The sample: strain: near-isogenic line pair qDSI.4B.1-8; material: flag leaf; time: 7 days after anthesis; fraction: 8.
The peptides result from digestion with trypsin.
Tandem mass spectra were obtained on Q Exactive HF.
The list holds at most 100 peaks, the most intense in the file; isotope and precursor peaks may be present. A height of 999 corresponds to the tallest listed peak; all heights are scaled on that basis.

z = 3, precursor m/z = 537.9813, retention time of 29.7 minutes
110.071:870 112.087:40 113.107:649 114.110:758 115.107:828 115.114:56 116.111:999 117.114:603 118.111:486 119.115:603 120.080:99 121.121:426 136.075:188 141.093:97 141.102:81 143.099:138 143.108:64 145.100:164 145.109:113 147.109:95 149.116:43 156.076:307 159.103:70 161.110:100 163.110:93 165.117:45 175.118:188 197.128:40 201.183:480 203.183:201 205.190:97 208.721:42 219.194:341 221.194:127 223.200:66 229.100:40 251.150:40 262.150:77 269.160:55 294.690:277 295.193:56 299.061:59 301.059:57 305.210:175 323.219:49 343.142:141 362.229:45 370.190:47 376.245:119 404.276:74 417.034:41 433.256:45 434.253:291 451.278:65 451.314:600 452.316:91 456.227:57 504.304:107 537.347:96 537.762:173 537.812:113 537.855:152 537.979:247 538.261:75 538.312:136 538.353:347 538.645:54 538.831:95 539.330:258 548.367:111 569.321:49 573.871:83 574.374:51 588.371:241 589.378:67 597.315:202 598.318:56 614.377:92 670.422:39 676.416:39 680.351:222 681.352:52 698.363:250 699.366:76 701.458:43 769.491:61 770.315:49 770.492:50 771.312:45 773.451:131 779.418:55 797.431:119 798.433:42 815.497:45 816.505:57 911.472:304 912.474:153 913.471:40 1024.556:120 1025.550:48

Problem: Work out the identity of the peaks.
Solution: 451.314 y1 +K(itraq8) | 588.371 y2 +H | 294.690 y2(2+) | 701.458 y3 +L | 815.497 y4 +N | 434.253 b1 +(itraq8)-E | 597.315 b2 +Y | 698.363 b3 +T | 797.431 b4 +V | 911.472 b5 +N | 1024.556 b6 +L | 680.351 b3-H2O | 779.418 b4-H2O | 569.321 a2 | 537.979 prec(3+) | 251.150 internal-LH | 110.071 immonium H | 136.075 immonium Y | 305.210 tag ion | 113.107 reporter ion | 114.110 reporter ion | 115.107 reporter ion | 115.114 reporter ion | 116.111 reporter ion | 117.114 reporter ion | 118.111 reporter ion | 119.115 reporter ion | 121.121 reporter ion | 295.193 y2(2+) M+1 | 452.316 y1 M+1 | 538.312 prec(3+) M+1 | 538.645 prec(3+) M+2 | 589.378 y2 M+1 | 598.318 b2 M+1 | 681.352 b3-H2O M+1 | 699.366 b3 M+1 | 798.433 b4 M+1 | 912.474 b5 M+1 | 913.471 b5 M+2 | 1025.550 b6 M+1

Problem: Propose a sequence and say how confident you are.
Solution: (itraq8)-EYTVNLHK(itraq8) 99%

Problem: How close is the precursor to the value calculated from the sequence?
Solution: Since the calculated m/z is 537.9820, the error works out to -1.3 ppm.

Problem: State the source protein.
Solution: 60S ribosomal protein L31 (CFC21_084218, A0A9R1I9F9), residues 19 to 26; it is shared, with other genes numbering 1.

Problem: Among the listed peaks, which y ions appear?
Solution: y1, y2, y3 and y4.

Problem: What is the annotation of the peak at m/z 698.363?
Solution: Assignment for m/z 698.363: b3, i.e. the first 3 residues (EYT), charge 1+.